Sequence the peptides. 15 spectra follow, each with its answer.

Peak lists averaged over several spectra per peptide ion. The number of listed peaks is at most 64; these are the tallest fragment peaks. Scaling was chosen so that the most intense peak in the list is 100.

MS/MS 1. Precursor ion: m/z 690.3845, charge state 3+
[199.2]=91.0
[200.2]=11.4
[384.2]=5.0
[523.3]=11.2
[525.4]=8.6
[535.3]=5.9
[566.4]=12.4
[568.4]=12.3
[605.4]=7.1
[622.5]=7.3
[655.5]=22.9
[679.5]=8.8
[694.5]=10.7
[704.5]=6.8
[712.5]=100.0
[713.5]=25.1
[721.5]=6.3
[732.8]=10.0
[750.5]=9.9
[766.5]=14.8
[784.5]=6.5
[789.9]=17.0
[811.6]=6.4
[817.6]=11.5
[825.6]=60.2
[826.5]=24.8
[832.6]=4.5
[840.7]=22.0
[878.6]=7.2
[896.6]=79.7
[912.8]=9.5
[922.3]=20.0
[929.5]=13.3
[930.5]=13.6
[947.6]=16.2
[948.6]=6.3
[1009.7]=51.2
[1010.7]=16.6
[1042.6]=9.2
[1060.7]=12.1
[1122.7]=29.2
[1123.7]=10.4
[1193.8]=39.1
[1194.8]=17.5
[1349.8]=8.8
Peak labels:
712.5  y7
199.2  a2
896.6  y9
825.6  y8
1009.7  y10
1193.8  y12
1122.7  y11
713.5  y7 13C
826.5  y8 13C
655.5  y6
840.7  y17^2+
922.3  y18^2+
1194.8  y12 13C
789.9  y16^2+
1010.7  y10 13C
947.6  b9
930.5  b9-NH3
929.5  b9-H2O
568.4  y5
1060.7  b10
694.5  y7-H2O
1123.7  y11 13C
732.8  y15^2+
1042.6  b10-H2O
1349.8  y14
679.5  b13^2+
878.6  y9-H2O
605.4  b5
948.6  b9 13C
Peptide call: LLYTNN[Deamidated]GVALLALGSNAVHK (95%)
Calculated monoisotopic mass: 2068.1317 Da; Matched intensity: 85%

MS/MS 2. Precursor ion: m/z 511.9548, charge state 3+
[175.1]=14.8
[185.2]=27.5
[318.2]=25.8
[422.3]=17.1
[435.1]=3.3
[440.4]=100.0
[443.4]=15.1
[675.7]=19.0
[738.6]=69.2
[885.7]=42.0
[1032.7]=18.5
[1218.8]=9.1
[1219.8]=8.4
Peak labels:
440.4  y4
738.6  y7
885.7  y8
185.2  b2
675.7  y12^2+
1032.7  y9
422.3  y4-H2O
443.4  y8^2+
1218.8  y11
1219.8  y11 13C
435.1  y8-NH3^2+
Peptide call: LAMGEFFGIKPPVK (90%)
Calculated monoisotopic mass: 1532.8425 Da; Matched intensity: 89%

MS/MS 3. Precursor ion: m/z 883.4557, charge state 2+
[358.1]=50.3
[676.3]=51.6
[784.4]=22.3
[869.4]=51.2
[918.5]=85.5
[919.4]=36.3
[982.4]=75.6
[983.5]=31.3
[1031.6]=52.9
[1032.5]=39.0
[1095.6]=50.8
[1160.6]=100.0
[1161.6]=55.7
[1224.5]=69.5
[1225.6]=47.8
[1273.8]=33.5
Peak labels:
982.4  y8
1224.5  y10
869.4  y7
1095.6  y9
358.1  b3
1225.6  y10 13C
983.5  y8 13C
784.4  b7
Peptide call: LDEAIEILEYVVGM[Oxidation]R (90%)
Calculated monoisotopic mass: 1764.8968 Da; Matched intensity: 47%

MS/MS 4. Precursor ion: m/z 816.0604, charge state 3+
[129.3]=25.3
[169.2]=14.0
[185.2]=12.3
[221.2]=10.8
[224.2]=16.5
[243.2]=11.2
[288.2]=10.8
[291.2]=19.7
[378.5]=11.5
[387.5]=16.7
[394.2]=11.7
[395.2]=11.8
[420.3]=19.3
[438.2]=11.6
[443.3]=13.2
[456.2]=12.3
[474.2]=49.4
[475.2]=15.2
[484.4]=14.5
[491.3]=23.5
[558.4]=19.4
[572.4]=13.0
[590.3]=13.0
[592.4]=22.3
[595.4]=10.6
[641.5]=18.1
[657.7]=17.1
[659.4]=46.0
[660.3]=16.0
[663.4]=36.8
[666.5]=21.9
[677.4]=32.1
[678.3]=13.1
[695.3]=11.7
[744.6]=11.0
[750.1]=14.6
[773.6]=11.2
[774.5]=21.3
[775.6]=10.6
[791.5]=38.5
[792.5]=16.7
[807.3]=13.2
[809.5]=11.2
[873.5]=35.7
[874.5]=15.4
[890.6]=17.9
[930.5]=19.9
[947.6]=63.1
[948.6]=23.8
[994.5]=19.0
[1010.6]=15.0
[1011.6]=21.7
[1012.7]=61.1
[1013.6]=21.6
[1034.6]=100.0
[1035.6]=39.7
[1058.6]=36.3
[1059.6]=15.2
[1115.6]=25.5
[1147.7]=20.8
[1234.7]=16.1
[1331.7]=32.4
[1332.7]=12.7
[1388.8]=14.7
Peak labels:
1034.6  y11
947.6  y10
659.4  b6-H2O
1035.6  y11 13C
791.5  y8
663.4  y7
1058.6  b10
873.5  b8
1331.7  y14
677.4  b6
1115.6  b11
948.6  y10 13C
491.3  y5
592.4  y6
666.5  y14^2+
774.5  b7 or y8-NH3
1147.7  y12
930.5  b9
291.2  y3
558.4  b11^2+
420.3  y4
641.5  b13-H2O^2+
890.6  y9
792.5  y8 13C
1234.7  y13
660.3  b6-H2O 13C
874.5  b8 13C
1059.6  b10 13C
1388.8  y15
443.3  b4
678.3  b6 13C
572.4  b5-H2O
590.3  b5
1332.7  y14 13C
695.3  y15^2+
Peptide call: M[Oxidation]HGTFSPVGQGPSLSGVQATAEGSK (99%)
Calculated monoisotopic mass: 2445.1594 Da; Matched intensity: 65%

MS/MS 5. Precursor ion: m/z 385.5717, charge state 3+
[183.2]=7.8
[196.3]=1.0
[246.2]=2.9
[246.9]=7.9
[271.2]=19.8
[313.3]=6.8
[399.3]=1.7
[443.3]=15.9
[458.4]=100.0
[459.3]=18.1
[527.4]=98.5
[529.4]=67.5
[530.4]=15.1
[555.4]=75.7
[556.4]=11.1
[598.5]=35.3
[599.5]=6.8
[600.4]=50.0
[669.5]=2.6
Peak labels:
458.4  y4
555.4  b5
529.4  y5
600.4  y6
271.2  y2-NH3
459.3  y4 13C
530.4  y5 13C
556.4  b5 13C
Peptide call: RDIGIAAGLIR (90%)
Calculated monoisotopic mass: 1153.6931 Da; Matched intensity: 66%

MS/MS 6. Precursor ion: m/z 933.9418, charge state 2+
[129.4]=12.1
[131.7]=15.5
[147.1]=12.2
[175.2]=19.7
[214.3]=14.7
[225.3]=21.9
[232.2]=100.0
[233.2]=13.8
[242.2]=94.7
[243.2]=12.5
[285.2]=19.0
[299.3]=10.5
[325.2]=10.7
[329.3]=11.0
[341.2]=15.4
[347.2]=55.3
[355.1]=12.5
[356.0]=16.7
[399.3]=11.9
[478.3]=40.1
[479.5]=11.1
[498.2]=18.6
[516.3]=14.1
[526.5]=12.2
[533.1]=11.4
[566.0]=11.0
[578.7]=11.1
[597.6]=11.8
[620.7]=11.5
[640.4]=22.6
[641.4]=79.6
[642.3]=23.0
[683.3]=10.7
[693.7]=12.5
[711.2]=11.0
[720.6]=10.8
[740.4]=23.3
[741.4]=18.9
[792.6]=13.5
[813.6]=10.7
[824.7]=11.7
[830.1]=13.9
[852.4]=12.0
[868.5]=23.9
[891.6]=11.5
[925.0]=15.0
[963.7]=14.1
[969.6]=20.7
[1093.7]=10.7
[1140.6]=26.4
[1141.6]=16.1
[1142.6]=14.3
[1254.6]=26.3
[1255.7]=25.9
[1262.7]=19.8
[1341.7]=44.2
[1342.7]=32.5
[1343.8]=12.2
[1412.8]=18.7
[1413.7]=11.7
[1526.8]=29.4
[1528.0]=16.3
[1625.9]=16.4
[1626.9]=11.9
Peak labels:
232.2  y2
242.2  b2
641.4  y5
347.2  y3
1341.7  y12
478.3  y4
1342.7  y12 13C
1526.8  y14
1140.6  y10
1254.6  y11
1255.7  y11 13C
868.5  y7
740.4  y6
642.3  y5 13C
225.3  b2-NH3
969.6  y8
175.2  y1
1412.8  y13
1625.9  y15
1528.0  y14 13C
1141.6  y10 13C
341.2  b3
925.0  parent-H2O^2+
214.3  a2 or y2-H2O
526.5  b5
1626.9  y15 13C
1413.7  y13 13C
479.5  y4 13C
329.3  y3-H2O
813.6  y15^2+
Peptide call: LQVNASNGNTQVYMN[Deamidated]GR (99%)
Calculated monoisotopic mass: 1865.8690 Da; Matched intensity: 65%

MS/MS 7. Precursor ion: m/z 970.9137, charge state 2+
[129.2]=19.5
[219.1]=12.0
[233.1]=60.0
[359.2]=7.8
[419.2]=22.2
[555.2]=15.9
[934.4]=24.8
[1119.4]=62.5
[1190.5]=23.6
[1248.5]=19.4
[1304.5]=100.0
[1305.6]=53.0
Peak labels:
1304.5  y11
1119.4  y8
233.1  a2
1305.6  y11 13C
1190.5  y9
419.2  b4
Peptide call: M[Oxidation]LGTM[Oxidation]AGGAADC[Carbamidomethyl]QFWHR (90%)
Calculated monoisotopic mass: 1939.8128 Da; Matched intensity: 76%

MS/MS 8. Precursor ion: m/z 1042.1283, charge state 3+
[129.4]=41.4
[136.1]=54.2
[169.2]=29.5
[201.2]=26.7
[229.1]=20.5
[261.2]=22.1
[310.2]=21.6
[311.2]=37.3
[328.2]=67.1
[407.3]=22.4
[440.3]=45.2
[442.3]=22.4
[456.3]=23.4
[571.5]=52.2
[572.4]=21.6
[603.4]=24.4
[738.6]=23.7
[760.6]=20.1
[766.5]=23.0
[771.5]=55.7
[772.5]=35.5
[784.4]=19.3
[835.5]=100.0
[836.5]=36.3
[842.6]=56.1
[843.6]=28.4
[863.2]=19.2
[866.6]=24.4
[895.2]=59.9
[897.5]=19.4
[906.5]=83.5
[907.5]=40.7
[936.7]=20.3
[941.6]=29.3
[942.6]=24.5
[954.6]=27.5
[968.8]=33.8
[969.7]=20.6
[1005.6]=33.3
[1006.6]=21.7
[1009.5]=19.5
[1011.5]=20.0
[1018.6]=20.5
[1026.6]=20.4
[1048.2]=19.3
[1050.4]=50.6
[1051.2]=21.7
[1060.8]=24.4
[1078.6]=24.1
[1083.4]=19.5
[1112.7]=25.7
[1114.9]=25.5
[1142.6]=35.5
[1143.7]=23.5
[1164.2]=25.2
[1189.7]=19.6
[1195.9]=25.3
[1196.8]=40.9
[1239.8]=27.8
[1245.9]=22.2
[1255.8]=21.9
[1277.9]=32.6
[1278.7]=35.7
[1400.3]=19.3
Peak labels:
835.5  y7
906.5  y8
328.2  b3
895.2  y16^2+
136.1  Imm-Y
1050.4  y18^2+
907.5  y8 13C
836.5  y7 13C
1142.6  y10
968.8  y17^2+
1005.6  y9
1277.9  y21^2+
201.2  a2
1114.9  y19^2+
1195.9  y20^2+
866.6  y15^2+
1060.8  b17^2+
1143.7  y10 13C
442.3  b4
261.2  y2
1255.8  y11
1006.6  y9 13C
310.2  b3-H2O
229.1  b2
1026.6  b8
760.6  y13^2+
1189.7  b9
1009.5  b8-NH3
897.5  b7
Peptide call: MPVNEYYEYFGPDYTLHVAPSNM[Oxidation]ENK (99%)
Calculated monoisotopic mass: 3123.3630 Da; Matched intensity: 50%; From protein: Probable histone deacetylase 19 (P56521)

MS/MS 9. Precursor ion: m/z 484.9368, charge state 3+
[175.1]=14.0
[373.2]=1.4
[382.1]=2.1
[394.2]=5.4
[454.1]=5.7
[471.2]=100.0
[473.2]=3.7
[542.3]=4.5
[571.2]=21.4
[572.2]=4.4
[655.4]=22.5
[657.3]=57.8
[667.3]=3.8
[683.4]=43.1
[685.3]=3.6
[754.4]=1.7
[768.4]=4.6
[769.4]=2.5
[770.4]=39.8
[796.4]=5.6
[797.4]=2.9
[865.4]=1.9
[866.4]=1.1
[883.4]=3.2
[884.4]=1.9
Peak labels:
471.2  b5
657.3  y5
683.4  b7
770.4  y6
655.4  a7
175.1  y1
454.1  b5-NH3
796.4  b8
883.4  y7
797.4  b8 13C
884.4  y7 13C
Peptide call: RAGADVILTYFAR (90%)
Calculated monoisotopic mass: 1451.7885 Da; Matched intensity: 83%

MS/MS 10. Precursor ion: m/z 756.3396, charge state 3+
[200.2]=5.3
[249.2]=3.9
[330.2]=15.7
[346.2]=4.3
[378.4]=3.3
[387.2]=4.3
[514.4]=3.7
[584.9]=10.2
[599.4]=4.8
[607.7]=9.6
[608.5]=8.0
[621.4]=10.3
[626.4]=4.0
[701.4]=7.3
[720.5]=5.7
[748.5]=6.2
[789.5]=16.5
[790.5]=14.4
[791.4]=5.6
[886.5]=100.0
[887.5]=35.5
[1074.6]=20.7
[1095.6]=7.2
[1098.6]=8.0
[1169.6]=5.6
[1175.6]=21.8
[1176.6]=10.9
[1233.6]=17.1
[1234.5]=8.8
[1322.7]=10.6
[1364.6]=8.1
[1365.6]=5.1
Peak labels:
886.5  y8
887.5  y8 13C
1175.6  y11
1074.6  y10
1233.6  b11-NH3
789.5  y7
330.2  b3-NH3
1176.6  y11 13C
1322.7  y12
621.4  y5
1234.5  b11-NH3 13C
1364.6  b12-NH3
701.4  y6-NH3
200.2  b2
1365.6  b12-NH3 13C
387.2  b4-NH3
514.4  b5-H2O
Peptide call: QAM[Oxidation]GQFEHFTGMPAPDSLMR (90%)
Calculated monoisotopic mass: 2265.9969 Da; Matched intensity: 75%

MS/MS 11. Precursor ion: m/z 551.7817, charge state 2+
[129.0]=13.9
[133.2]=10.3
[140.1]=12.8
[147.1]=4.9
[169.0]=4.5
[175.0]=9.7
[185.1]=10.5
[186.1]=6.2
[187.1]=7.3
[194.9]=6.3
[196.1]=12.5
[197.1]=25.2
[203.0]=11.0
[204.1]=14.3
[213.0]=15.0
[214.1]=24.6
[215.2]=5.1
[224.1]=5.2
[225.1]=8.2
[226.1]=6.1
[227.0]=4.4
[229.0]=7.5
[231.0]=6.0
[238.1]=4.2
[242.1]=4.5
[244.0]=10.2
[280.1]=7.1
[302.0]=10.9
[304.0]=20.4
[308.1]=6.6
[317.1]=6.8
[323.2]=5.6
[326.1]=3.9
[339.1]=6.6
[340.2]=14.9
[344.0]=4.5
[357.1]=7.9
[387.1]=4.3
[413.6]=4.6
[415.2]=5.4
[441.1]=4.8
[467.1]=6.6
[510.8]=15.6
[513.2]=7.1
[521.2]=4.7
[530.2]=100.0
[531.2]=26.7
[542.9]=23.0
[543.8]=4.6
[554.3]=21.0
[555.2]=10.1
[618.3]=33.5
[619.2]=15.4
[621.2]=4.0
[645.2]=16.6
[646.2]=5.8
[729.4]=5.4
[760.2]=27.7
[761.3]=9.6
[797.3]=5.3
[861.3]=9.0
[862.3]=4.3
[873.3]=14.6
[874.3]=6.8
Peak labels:
618.3  y6
214.1  a2
542.9  parent-H2O^2+
619.2  y6 13C
340.2  b3-NH3
204.1  y2
129.0  y1-H2O
861.3  y8
225.1  b2-NH3
357.1  b3
187.1  y2-NH3
317.1  y3
467.1  b4-H2O
339.1  b3-H2O
729.4  y7-NH3
224.1  b2-H2O
147.1  y1
521.2  y5
242.1  b2
862.3  y8 13C
621.2  b6-H2O
Peptide call: QIDQPGM[Oxidation]IGK (99%)
Calculated monoisotopic mass: 1101.5488 Da; Matched intensity: 30%

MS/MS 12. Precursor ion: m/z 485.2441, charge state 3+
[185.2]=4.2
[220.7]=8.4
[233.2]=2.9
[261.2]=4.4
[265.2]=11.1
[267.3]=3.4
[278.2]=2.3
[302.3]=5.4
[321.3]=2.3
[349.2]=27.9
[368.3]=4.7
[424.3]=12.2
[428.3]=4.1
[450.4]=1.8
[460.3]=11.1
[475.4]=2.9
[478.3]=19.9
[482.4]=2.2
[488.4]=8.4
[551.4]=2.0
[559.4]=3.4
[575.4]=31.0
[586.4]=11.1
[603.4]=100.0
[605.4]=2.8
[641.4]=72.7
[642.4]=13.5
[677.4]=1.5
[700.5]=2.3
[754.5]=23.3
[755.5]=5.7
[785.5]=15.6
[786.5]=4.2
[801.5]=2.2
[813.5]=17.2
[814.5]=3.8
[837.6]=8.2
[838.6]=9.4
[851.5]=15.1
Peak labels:
603.4  b5
641.4  y5
575.4  a5
349.2  y3
754.5  y6
478.3  y4
813.5  b7
785.5  a7
851.5  y7
642.4  y5 13C
586.4  b5-NH3
460.3  y4-H2O
488.4  a4
755.5  y6 13C
302.3  b5^2+
368.3  b3-NH3
814.5  b7 13C
321.3  y5^2+
700.5  b6
Peptide call: LRDMSPLYEMAK (90%)
Calculated monoisotopic mass: 1452.7105 Da; Matched intensity: 81%

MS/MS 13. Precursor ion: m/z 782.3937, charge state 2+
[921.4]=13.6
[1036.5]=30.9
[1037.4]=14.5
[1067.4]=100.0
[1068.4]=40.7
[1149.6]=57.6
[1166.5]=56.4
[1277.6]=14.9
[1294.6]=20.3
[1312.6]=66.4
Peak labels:
1312.6  y11
1149.6  y10
1036.5  y9
1294.6  y11-H2O
1037.4  y9 13C
Peptide call: NHYLEDANTVFLK (90%)
Calculated monoisotopic mass: 1562.7729 Da; Matched intensity: 46%

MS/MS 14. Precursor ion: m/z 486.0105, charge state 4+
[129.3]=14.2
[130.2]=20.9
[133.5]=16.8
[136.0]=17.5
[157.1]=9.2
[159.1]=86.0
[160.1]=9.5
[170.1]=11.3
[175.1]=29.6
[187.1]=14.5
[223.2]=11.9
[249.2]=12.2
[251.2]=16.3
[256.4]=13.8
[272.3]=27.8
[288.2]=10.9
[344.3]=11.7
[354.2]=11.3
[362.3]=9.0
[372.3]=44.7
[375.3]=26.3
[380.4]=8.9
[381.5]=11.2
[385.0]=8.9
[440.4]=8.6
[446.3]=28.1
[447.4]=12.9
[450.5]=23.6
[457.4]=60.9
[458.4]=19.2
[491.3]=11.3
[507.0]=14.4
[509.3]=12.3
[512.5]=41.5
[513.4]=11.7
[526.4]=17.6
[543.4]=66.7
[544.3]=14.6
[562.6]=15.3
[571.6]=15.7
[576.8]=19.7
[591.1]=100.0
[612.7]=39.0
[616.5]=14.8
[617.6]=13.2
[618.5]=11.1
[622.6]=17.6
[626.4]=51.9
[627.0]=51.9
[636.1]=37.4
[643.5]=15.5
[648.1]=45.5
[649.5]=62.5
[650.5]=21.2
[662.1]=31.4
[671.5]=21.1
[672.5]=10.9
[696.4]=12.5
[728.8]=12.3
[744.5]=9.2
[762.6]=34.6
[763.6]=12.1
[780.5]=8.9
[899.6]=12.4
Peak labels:
159.1  Imm-W
649.5  y5
372.3  b4
512.5  y4
636.1  y10^2+
762.6  y6
175.1  y1
375.3  y3
450.5  y7^2+
650.5  y5 13C
671.5  b6
571.6  y9^2+
643.5  a6
507.0  y8^2+
899.6  y7
763.6  y6 13C
513.4  y4 13C
344.3  a4
354.2  b4-H2O
672.5  b6 13C
288.2  y2
744.5  y6-H2O
Peptide call: RAGSLWEELHIHHSIR (99%)
Calculated monoisotopic mass: 1940.0129 Da; Matched intensity: 38%

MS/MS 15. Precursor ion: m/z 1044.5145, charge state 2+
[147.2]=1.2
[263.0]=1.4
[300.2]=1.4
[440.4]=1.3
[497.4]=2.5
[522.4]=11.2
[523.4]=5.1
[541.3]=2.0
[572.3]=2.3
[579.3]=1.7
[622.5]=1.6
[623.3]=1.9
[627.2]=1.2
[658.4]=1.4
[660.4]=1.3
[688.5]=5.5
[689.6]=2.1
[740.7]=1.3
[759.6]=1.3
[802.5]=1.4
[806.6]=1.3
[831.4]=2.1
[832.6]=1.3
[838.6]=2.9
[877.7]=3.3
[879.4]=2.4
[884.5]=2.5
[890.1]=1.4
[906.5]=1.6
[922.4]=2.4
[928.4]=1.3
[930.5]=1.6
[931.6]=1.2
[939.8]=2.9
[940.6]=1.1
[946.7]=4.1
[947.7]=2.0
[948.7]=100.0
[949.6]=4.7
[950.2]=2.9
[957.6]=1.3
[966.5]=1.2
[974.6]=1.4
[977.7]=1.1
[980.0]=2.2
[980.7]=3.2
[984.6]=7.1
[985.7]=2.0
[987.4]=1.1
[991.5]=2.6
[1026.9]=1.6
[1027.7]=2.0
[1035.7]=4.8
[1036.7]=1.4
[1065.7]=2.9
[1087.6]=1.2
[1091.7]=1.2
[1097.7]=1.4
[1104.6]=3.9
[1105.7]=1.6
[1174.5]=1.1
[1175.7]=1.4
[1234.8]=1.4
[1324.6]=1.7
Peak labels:
984.6  y10
688.5  b13^2+
1035.7  parent-H2O^2+
1104.6  b10
838.6  y16^2+
950.2  y18-H2O^2+
991.5  b9
497.4  y5
985.7  y10 13C
1105.7  b10 13C
Peptide call: NGQLGQQQHLPSSTDGHGVK (99%)
Calculated monoisotopic mass: 2087.0144 Da; Matched intensity: 15%

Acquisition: Origin (species): Zea mays. Dissociation method: HCD. Low-resolution MS/MS; allow 0.5 m/z on fragment masses.